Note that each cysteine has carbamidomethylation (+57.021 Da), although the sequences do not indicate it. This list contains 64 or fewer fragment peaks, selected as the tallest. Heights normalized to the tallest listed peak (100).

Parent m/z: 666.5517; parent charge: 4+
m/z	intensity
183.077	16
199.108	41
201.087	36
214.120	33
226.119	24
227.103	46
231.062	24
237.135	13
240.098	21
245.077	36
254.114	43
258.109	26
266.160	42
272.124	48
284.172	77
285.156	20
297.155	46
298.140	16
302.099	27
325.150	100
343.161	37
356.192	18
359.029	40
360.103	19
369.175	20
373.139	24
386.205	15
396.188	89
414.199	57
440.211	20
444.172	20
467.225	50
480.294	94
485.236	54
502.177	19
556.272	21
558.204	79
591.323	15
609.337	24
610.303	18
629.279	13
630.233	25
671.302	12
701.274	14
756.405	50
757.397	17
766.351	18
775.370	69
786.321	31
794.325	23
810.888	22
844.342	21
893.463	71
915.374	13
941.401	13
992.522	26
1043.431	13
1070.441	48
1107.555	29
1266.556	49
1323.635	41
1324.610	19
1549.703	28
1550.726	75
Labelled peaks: y2 at 284.172, y4 at 480.294, y5 at 609.337, y6 at 756.405, y7 at 893.463, y9 at 1107.555, y11 at 1323.635, y13++ at 775.370, y14++ at 810.888, b2 at 201.087, b3 at 272.124, b4 at 343.161, b5 at 414.199, b6 at 485.236, b7 at 556.272, b8 at 671.302, b9 at 786.321, b10 at 915.374, b11 at 1043.431, y2-H2O at 266.160, y5-H2O at 591.323, b2-H2O at 183.077, b3-H2O at 254.114, b4-H2O at 325.150, b5-H2O at 396.188, b6-H2O at 467.225, a5 at 386.205, internal PE-CO at 199.108, internal AAA at 214.120, internal PE at 227.103, internal DD at 231.062, internal VH at 237.135, internal EQ-H2O at 240.098, internal DE at 245.077, internal EQ at 258.109, internal AAAA at 285.156, internal QAP at 297.155, internal APE at 298.140, internal ADD at 302.099, internal DDE at 360.103, internal DEQ at 373.139, internal DEQA at 444.172, internal PESED at 558.204
Suggested sequence: EAAAAAADDEQAPESEDVHFEPVHK
Confidence in the match: 99%
Close rivals: none close
Chemical formula: C113H167N31O44; Calculated monoisotopic mass: 2662.1783 Da; Error: -0.2 ppm; Share of listed intensity explained: 75%; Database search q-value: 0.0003; Observed mass: 2662.178 Da

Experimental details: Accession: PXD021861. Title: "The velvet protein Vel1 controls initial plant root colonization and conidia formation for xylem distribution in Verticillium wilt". The biological material was derived from Verticillium dahliae JR2. Experimental condition: strain: JR2; material: mycelium; medium: potato dextrose medium; time: 72 h growth; extract: GFP-Trap affinity pull-down. Proteins were digested with trypsin. Acquired on Q Exactive HF. The peak lists were processed by MaxQuant, which moves fragments of known charge to their 1+ m/z.